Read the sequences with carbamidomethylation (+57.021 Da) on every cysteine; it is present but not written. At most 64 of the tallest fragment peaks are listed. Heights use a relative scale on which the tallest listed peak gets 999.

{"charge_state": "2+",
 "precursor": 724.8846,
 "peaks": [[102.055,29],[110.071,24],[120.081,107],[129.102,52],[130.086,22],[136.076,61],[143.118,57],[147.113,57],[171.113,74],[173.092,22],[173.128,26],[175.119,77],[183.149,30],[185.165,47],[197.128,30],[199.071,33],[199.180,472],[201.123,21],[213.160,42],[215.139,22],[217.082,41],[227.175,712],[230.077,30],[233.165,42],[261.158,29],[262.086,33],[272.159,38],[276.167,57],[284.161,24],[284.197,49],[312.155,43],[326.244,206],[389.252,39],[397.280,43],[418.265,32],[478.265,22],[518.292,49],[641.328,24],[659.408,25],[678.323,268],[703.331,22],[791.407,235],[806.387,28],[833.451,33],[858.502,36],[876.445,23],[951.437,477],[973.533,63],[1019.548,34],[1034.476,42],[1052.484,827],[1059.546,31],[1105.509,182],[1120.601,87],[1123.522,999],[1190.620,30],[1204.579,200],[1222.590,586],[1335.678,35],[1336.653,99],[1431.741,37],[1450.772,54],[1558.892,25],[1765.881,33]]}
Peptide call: LLVATCICEITR
Chance of being right: 99%
Other candidates: n/a
Molecular formula: C61H109N17O19S2
Intensity explained: 81%
Bond coverage: 11 of 11
Measured neutral mass: 1447.755 Da
Order taken from the database: none
Peaks accounted for: {"imm E": 102.06, "int. VA-28": 143.12, "int. VA": 171.11, "int. AT": 173.09, "y1": 175.12, "int. LV-28": 185.17, "int. IT-18": 197.13, "a2": 199.18, "int. LV": 213.16, "int. IT": 215.14, "b2": 227.18, "int. TC": 262.09, "int. VAT": 272.16, "y2": 276.17, "int. LVA": 284.20, "b3": 326.24, "y3": 389.25, "b4": 397.28, "y4": 518.29, "y5": 678.32, "y6": 791.41, "y7": 951.44, "y8-18": 1034.48, "y8": 1052.48, "y9-18": 1105.51, "y9": 1123.52, "y10-18": 1204.58, "y10": 1222.59, "y11": 1335.68}

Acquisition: This sample is of Nicotiana benthamiana origin. Experimental condition: material: leaf nuclear fractions and isolated Cajal bodies; extract: fluorescence-activated sorted nuclei and particles, crosslink reversed; method: label-free, Orbitrap Exploris 480, top20 HCD; pooled peak list. Proteolytic enzyme: trypsin. The software merged each recognised isotope cluster into one peak at charge 1.